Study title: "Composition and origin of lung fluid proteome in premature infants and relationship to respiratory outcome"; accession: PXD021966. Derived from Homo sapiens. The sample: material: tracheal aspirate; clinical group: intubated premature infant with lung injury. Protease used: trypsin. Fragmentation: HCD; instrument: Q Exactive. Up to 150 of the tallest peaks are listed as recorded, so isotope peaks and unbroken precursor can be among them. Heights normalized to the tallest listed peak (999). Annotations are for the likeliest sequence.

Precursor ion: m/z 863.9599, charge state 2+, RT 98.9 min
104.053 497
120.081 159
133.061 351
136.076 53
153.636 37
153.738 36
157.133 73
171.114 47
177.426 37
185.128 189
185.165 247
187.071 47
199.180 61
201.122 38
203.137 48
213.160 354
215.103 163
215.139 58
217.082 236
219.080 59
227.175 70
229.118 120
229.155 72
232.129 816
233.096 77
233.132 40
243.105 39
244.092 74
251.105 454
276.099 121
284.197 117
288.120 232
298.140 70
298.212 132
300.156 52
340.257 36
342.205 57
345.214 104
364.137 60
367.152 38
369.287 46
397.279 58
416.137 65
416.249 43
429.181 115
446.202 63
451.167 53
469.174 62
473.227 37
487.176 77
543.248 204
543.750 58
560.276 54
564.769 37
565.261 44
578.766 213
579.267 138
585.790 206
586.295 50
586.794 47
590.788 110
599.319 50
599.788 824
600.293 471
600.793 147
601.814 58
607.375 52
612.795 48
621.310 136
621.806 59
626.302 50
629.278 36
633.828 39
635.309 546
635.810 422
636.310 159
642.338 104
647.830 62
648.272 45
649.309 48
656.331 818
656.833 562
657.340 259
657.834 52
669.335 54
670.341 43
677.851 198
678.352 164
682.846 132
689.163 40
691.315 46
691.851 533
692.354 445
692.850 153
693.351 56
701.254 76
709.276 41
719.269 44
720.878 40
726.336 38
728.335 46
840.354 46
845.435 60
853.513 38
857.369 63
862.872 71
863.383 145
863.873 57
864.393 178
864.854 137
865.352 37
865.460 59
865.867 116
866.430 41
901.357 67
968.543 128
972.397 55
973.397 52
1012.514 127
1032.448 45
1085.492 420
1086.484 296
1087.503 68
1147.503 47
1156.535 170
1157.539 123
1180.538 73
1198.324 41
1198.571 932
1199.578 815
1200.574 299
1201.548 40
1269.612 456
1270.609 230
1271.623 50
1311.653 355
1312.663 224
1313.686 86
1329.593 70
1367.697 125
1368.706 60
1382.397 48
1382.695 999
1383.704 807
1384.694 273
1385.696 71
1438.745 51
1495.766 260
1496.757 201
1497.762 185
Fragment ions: 133.06 y1; 232.13 y2; 345.21 y3; 416.25 y4; 187.07 b2; 300.16 b3; 728.34 b7; 857.37 b8; 972.40 b9; 1085.49 b10; 543.25 b10^2; 1198.57 b11; 599.79 b11^2; 1311.65 b12; 656.33 b12^2; 1382.70 b13; 691.85 b13^2; 1495.77 b14; 215.10 y2-NH3; 590.79 b11-H2O^2; 682.85 b13-H2O^2; 157.13 internal LA-CO; 185.13 internal LA; 185.17 internal IV-CO; 199.18 internal LL-CO; 201.12 internal LS; 213.16 internal IV; 227.18 internal LL; 229.12 internal DL; 284.20 internal AIV; 298.21 internal LLA; 340.26 internal LLL; 397.28 internal LAIV; 120.08 imm. F; 233.13 y2 13C; 543.75 b10^2 13C; 600.29 b11^2 13C; 600.79 b11^2 13C2; 656.83 b12^2 13C; 657.34 b12^2 13C2; 692.35 b13^2 13C; 692.85 b13^2 13C2; 693.35 b13^2 13C3; 973.40 b9 13C; 1199.58 b11 13C; 1200.57 b11 13C2; 1312.66 b12 13C; 1383.70 b13 13C; 1496.76 b14 13C; 1497.76 b14 13C2
Sequence: GELSGHFEDLLLAIVN
Probability: 99%
Chemical formula: C78H123N19O25 | Monoisotopic mass: 1725.8938 Da | Backbone bonds with an ion: 11 of 15 | Taxon: Homo sapiens | Precursor neutral mass: 1725.905 Da